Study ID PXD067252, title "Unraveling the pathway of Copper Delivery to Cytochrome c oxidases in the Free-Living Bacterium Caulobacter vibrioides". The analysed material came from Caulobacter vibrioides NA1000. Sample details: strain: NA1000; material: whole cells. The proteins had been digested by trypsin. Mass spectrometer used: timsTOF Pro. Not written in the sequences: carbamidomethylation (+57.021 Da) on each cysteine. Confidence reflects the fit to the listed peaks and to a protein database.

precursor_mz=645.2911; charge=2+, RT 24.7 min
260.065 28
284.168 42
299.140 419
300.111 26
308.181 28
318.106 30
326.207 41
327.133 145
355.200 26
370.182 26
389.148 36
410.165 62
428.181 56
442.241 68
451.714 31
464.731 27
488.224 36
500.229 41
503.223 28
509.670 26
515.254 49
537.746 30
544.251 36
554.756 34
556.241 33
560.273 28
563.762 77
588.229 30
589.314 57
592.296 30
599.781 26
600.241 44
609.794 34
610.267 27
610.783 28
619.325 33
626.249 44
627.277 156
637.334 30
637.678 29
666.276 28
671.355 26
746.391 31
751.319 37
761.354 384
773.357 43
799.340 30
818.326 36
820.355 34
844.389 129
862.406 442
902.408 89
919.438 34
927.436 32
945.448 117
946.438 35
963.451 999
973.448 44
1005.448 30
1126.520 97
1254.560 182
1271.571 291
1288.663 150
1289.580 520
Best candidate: YYTTDGFSAHK [0.99]
Modified residues: none | Calculated mass: 1288.5724 Da | Intensity explained: 63% | Bonds covered: 7 of 10 | From protein: Vitamin B12 receptor (CCNA_01826, A0A0H3C7I0) | Neutral mass: 1288.568 Da | Termini: one end was not made by the enzyme | Order not fixed by the main ion series: D5-G6, S8-A9, H10-K11
Peak labels:
| m/z | ion |
|---|---|
| 284.17 | y2 +HK |
| 442.24 | y4 +SA |
| 589.31 | y5 +F |
| 761.35 | y7 +DG |
| 862.41 | y8 +T |
| 963.45 | y9 +T |
| 1126.52 | y10 +Y |
| 563.76 | y10++ |
| 327.13 | b2 +YY |
| 428.18 | b3 +T |
| 844.39 | y8-H2O |
| 945.45 | y9-H2O |
| 946.44 | y9-NH3 |
| 554.76 | y10-H2O++ |
| 410.17 | b3-H2O |
| 626.25 | b5-H2O |
| 299.14 | a2 |
| 1289.58 | precursor |